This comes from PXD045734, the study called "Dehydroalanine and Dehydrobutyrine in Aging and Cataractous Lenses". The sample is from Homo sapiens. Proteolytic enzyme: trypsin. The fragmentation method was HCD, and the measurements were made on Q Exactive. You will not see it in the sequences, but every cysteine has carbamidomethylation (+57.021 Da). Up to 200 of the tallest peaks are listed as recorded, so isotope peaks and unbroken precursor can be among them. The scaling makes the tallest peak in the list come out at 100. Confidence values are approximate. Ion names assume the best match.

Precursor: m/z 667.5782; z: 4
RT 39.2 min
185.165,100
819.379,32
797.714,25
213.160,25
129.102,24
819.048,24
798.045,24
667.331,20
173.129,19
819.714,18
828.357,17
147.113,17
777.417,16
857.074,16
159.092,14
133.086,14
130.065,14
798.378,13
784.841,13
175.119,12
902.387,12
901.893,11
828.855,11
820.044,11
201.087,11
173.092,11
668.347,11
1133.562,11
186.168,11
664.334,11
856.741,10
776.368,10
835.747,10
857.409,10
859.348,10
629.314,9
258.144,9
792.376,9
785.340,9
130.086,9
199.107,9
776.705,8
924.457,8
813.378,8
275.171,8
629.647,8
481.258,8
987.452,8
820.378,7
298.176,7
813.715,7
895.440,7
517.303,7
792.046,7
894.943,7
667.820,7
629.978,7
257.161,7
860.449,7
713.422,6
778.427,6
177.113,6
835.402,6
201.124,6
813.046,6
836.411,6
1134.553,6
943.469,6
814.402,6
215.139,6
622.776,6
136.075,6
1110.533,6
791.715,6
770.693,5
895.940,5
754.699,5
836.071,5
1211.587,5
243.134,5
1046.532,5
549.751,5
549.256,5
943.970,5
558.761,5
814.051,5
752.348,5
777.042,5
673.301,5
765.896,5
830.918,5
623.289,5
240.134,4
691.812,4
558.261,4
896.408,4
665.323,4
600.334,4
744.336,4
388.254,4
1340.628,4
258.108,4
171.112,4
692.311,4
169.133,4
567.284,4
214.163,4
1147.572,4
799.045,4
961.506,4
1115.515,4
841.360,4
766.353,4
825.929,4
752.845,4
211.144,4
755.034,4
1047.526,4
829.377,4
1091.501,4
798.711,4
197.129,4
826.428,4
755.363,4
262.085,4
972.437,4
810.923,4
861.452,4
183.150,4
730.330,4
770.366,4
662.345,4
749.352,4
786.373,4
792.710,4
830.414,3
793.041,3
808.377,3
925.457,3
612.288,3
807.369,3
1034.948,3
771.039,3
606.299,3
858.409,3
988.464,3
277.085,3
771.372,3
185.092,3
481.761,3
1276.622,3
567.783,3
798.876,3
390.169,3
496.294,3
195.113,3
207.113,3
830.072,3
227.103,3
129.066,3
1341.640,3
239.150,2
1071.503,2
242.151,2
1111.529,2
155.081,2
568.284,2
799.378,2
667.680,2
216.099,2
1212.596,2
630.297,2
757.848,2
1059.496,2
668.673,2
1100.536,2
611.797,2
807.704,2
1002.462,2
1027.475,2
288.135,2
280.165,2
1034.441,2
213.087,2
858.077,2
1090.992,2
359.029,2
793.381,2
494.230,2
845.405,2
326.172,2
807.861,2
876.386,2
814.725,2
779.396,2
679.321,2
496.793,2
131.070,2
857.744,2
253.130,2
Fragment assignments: y1-H2O at 129.102, y1-NH3 at 130.086, y1 at 147.113, W immonium at 159.092, a2 at 185.165, a2 13C at 186.168, b2 at 213.160, b2 13C at 214.163, y2-H2O at 257.161, y2-NH3 at 258.144, y2 at 275.171, y3 at 388.254, internal LM(ox)E at 390.169, y4 at 517.303, y5-CH4SO at 600.334, y9 2+ at 606.299, y5 at 664.334, y6-CH4SO at 713.422, b13-H2O 2+ at 770.366, y6 at 777.417, y6 13C at 778.427, y19 3+ at 819.048, y19 3+ 13C at 819.379, y19 3+ 13C2 at 819.714, y19 3+ 13C3 at 820.044, y20 3+ at 856.741, y20 3+ 13C at 857.074, y20 3+ 13C2 at 857.409, y20 3+ 13C3 at 857.744, y7-CH4SO at 860.449, y7-CH4SO 13C at 861.452, y7 at 924.457, y7 13C at 925.457, b16 2+ at 1002.462, y8-CH4SO at 1046.532, y8-CH4SO 13C at 1047.526, b9 at 1071.503, y8 at 1110.533, y8 13C at 1111.529, y9 at 1211.587, y9 13C at 1212.596, y10-CH4SO at 1276.622, y10 at 1340.628, y10 13C at 1341.640
Leading candidate: VIETNRENDKQETWM(ox)LM(ox)ELQK (confidence 99%)
PTMs: oxidation on M15 and oxidation on M17
Monoisotopic mass: 2666.2680 Da
Explained intensity: 36%
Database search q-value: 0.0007
Source protein: Desmoplakin (DSP, P15924)
Protein positions: 654-674